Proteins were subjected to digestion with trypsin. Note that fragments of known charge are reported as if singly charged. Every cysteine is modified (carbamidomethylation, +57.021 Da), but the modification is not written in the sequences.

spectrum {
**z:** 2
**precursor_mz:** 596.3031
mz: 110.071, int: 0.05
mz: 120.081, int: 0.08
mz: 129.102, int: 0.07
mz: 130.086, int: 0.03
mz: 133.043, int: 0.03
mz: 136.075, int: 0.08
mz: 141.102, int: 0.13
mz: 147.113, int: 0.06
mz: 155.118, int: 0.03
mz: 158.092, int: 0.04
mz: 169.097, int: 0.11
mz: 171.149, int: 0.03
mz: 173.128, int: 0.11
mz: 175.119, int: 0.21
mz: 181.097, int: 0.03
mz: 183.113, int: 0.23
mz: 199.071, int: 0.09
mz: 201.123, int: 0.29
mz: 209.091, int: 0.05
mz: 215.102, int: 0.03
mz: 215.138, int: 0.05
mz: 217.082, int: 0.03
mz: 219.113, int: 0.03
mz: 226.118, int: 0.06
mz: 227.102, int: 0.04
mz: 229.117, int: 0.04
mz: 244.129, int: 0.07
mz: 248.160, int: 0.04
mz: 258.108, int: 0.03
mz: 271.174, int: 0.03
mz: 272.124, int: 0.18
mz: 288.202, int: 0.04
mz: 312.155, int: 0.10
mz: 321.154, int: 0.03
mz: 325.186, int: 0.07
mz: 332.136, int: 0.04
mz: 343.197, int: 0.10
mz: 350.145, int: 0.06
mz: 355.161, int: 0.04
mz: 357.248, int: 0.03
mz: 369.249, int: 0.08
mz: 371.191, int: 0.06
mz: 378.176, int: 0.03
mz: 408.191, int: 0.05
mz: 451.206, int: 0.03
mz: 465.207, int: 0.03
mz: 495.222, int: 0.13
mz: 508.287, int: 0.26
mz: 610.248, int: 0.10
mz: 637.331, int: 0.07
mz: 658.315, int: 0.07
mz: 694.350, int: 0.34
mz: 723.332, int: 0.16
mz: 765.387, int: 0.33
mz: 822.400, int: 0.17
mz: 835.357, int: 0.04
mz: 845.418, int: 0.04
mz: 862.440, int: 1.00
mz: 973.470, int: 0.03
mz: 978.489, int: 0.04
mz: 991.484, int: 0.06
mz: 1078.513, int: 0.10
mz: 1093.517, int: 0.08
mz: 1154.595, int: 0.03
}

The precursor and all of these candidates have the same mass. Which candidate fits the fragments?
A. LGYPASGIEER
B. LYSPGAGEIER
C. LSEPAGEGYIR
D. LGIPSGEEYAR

Option C, LSEPAGEGYIR.

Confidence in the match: 99%
Ions assigned: 136.08 [Imm-Y] | 141.10 [internal PA-CO] | 158.09 [y1-NH3+] | 169.10 [internal PA] | 173.13 [a2+] | 175.12 [y1+] | 183.11 [b2-H2O+] | 199.07 [internal SE-H2O] | 201.12 [b2+] | 209.09 [internal EP-H2O] | 217.08 [internal SE] | 226.12 [internal PAG] | 227.10 [internal EP] | 258.11 [internal AGE] | 271.17 [y2-NH3+] | 288.20 [y2+] | 312.16 [b3-H2O+] | 355.16 [internal EPAG] | 508.29 [y4+] | 637.33 [y5+] | 694.35 [y6+] | 723.33 [b8-H2O+] | 765.39 [y7+] | 845.42 [y8-NH3+] | 862.44 [y8+] | 973.47 [y9-H2O+] | 991.48 [y9+] | 1078.51 [y10+]